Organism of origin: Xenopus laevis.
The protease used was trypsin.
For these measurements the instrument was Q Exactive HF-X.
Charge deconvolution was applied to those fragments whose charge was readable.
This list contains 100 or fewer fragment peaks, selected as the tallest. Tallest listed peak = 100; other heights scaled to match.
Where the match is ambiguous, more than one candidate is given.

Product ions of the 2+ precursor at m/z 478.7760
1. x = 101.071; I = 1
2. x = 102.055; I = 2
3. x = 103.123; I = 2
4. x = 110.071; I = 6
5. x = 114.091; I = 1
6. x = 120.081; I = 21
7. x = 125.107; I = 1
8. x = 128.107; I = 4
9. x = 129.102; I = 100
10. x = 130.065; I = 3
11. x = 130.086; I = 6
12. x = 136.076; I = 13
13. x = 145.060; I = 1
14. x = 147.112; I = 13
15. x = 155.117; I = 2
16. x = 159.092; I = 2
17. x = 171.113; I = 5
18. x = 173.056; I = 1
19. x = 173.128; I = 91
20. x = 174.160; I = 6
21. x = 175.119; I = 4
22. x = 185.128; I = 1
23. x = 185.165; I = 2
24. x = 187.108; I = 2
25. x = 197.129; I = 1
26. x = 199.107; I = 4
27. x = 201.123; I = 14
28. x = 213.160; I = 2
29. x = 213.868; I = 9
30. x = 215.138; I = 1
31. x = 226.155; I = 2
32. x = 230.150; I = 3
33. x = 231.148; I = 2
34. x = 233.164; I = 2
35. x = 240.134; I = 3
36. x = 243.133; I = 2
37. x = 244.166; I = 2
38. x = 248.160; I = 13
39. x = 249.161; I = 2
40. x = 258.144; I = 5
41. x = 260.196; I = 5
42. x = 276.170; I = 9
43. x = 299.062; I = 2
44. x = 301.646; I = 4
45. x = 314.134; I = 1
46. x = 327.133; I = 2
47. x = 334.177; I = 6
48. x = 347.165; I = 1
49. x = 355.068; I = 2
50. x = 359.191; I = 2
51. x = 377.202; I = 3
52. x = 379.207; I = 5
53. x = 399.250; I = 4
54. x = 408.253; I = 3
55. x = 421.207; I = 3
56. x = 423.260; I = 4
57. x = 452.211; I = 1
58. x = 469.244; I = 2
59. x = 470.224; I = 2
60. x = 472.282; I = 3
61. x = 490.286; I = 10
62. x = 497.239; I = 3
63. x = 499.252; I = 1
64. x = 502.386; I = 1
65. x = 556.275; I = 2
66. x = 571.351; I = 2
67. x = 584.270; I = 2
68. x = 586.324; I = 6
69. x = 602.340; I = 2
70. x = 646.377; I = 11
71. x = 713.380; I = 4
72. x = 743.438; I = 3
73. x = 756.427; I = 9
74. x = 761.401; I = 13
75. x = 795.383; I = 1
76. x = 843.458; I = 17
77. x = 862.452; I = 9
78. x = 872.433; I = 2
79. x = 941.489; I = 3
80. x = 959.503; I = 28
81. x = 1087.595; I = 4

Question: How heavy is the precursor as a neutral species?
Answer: Neutral mass = 2 × (m/z − 1.00728) = 955.537 Da.

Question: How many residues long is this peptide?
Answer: A total of 8 residues.

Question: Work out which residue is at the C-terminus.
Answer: That is lysine (K).

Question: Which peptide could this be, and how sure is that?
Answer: LSGLYYIK - firm

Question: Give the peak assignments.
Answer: y1-H2O at 129.102 | y1-NH3 at 130.086 | imm. Y at 136.076 | y1 at 147.112 | a2 at 173.128 | b2 at 201.123 | a3 at 230.150 | b3-H2O at 240.134 | b3 at 258.144 | y2 at 260.196 | internal GLY at 334.177 | internal SGLY at 421.207 | y3 at 423.260 | internal GLYY at 497.239 | y4 at 586.324 | y6 at 756.427 | y7 at 843.458

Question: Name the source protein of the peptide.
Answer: Fibrinogen gamma chain (fgg, P17634), residues 186 to 193 (not unique: other genes encoding it, 1).